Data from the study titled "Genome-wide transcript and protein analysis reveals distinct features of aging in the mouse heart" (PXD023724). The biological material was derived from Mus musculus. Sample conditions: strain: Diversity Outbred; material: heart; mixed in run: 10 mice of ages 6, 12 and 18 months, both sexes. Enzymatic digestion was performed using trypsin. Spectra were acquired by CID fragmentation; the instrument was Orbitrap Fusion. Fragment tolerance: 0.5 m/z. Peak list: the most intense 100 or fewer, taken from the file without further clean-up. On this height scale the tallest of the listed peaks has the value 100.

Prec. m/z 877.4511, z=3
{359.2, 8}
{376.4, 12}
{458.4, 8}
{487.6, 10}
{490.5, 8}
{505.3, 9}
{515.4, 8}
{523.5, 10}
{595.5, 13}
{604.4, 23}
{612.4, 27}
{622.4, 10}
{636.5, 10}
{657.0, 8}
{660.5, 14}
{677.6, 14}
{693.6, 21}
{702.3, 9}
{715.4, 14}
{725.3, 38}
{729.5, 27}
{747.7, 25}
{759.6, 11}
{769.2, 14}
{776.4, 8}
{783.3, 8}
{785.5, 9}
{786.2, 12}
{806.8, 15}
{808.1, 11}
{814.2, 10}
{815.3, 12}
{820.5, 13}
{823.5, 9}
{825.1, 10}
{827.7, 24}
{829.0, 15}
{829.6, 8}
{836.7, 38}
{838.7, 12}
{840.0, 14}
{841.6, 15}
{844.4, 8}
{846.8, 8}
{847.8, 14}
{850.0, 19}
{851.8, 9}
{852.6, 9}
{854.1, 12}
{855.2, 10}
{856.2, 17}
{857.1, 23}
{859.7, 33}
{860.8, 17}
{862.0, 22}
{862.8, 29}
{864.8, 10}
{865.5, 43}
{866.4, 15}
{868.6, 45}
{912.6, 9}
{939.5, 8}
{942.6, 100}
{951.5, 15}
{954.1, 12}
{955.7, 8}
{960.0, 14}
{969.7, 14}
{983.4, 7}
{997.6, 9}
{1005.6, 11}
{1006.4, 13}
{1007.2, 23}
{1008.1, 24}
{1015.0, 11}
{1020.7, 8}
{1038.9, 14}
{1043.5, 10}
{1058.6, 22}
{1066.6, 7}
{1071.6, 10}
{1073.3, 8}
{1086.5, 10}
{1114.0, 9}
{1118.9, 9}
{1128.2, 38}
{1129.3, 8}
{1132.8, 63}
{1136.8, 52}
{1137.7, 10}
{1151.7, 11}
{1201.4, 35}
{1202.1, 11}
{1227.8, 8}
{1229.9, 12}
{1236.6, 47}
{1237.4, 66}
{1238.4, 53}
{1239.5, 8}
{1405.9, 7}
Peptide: [TMT6plex]-EGVTIFTMGIEGANPDELEK[TMT6plex] + a sodium ion in place of a proton (+21.982 Da) (site open)
Confidence: 90%
Source protein: Collagen alpha-6(VI) chain (Col6a6, Q8C6K9)
Location: 357-376
Measured neutral mass: 2629.331 Da
Ions assigned: y1+ 376.4, y2+ 505.3, y4+ 747.7, y9+ 1201.4, y15++ 951.5, y16++ 1008.1, y17++ 1058.6, y19++ 1136.8, b1+ 359.2, b3+ 515.4, b5+ 729.5, b11++ 715.4, b14++ 836.7, b16++ 942.6, b17++ 1007.2, b19++ 1128.2, y13++ or b14-H2O++ 827.7